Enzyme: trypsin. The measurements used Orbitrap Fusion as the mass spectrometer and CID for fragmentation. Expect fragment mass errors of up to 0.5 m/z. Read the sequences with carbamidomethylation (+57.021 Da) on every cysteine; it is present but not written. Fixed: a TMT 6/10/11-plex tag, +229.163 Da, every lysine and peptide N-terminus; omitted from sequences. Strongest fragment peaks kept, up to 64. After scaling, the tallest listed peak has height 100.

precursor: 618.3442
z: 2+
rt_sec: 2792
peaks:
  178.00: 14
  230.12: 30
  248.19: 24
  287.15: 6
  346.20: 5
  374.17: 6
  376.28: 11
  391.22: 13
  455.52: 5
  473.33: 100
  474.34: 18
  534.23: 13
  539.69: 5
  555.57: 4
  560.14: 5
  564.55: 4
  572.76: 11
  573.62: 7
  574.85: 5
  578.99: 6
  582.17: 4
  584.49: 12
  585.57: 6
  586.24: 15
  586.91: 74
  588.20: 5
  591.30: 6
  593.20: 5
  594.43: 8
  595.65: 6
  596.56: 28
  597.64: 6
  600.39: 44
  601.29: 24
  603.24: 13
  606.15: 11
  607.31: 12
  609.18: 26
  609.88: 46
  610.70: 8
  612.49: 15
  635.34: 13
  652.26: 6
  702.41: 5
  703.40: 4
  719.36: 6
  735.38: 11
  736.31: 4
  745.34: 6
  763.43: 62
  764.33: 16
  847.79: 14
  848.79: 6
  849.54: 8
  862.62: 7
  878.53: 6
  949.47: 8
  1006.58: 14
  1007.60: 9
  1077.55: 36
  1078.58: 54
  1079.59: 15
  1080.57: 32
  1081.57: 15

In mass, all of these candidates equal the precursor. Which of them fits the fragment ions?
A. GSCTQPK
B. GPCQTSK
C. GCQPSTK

Option A.

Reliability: 0.99
Fragment matches: 287.15 [b1]; 346.20 [a2]; 374.17 [b2]; 376.28 [y1]; 473.33 [y2]; 474.34 [y2 isotope]; 534.23 [b3]; 607.31 [a4]; 609.18 [p-H2O(2+)]; 635.34 [b4]; 702.41 [y4]; 735.38 [a5]; 745.34 [b5-H2O]; 763.43 [b5]; 764.33 [b5 isotope]; 949.47 [y6]